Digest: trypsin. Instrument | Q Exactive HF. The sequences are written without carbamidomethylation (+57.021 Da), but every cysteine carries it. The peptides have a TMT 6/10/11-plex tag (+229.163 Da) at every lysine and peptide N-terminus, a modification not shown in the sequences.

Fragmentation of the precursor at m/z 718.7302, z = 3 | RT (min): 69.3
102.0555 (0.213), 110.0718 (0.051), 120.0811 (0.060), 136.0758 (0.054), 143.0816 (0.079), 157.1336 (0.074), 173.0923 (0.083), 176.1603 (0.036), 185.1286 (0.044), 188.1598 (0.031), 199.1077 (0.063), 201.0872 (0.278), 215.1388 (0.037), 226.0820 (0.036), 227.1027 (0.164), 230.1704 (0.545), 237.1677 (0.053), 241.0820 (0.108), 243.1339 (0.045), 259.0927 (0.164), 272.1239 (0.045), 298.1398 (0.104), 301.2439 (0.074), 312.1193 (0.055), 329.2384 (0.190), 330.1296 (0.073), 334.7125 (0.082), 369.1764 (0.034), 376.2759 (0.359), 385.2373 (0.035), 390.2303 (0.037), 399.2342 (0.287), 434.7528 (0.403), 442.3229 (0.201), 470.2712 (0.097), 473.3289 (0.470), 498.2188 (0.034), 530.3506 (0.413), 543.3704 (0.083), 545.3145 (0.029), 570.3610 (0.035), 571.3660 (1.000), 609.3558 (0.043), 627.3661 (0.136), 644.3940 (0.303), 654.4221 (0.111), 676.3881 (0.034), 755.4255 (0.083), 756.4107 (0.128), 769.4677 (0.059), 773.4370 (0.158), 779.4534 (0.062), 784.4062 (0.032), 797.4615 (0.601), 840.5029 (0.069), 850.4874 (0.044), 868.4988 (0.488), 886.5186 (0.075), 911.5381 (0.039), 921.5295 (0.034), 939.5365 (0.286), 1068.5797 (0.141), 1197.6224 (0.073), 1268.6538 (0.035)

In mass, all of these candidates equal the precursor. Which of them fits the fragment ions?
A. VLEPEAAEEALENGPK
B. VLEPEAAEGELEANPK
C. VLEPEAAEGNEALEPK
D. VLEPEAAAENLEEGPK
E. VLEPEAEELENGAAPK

Candidate A.

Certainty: 99%
Interpreted peaks: immonium E (102.0555); internal-AA (143.0816); internal-AL-CO (157.1336); internal-EA-CO (173.0923); internal-AL (185.1286); internal-EP-CO (199.1077); internal-EA (201.0872); internal-LE-CO (215.1388); internal-EP (227.1027); intact tag (230.1704); y2(2+) (237.1677); internal-EE-H2O (241.0820); internal-LE (243.1339); internal-EE (259.0927); internal-EAA (272.1239); internal-PEA (298.1398); a1 (301.2439); internal-AEE-H2O (312.1193); b1 (329.2384); internal-AEE (330.1296); internal-PEAA (369.1764); y1 (376.2759); b2 (442.3229); y2 (473.3289); internal-PEAAE (498.2188); y3 (530.3506); a3 (543.3704); b3 (571.3660); y4-NH3 (627.3661); y4 (644.3940); y5-H2O (755.4255); y5-NH3 (756.4107); a5 (769.4677); y5 (773.4370); b5-H2O (779.4534); b5 (797.4615); a6 (840.5029); b6-H2O (850.4874); b6 (868.4988); y6 (886.5186); a7 (911.5381); b7-H2O (921.5295); b7 (939.5365); b8 (1068.5797); b9 (1197.6224); b10 (1268.6538)